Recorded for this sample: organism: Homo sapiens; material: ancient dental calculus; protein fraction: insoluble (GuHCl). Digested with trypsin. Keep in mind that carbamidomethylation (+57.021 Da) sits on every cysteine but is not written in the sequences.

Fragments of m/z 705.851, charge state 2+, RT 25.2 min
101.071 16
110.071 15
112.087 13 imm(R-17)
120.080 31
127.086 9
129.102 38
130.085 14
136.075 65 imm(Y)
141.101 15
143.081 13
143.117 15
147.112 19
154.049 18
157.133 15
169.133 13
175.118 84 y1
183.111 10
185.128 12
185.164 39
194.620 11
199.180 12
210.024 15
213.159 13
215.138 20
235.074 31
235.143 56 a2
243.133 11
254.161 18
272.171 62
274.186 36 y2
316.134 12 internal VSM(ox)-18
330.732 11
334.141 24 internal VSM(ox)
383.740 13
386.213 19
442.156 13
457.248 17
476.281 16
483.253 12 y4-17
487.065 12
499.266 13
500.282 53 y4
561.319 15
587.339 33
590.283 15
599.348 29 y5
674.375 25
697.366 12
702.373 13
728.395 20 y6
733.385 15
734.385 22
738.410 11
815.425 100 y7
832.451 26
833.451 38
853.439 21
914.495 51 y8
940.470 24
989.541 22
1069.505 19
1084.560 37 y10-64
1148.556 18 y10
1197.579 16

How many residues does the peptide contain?
A total of 12 residues.

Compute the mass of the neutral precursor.
The calculation (m/z − 1.00728) × 2 returns 1409.687 Da.

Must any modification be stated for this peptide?
Yes: oxidation on M4 and deamidation on Q7.

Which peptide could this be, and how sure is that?
1. YVSM(ox)VSQ(deam)VPEVR, high, 99%

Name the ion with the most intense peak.
m/z 815.425 is identified as y7, representing the last 7 residues (SQVPEVR), charge 1+.

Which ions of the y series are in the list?
y1, y2, y4, y5, y6, y7, y8 and y10.

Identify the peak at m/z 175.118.
The peak at m/z 175.118 belongs to y1, i.e. the last residue (R), charge 1+.

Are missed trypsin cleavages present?
No, none.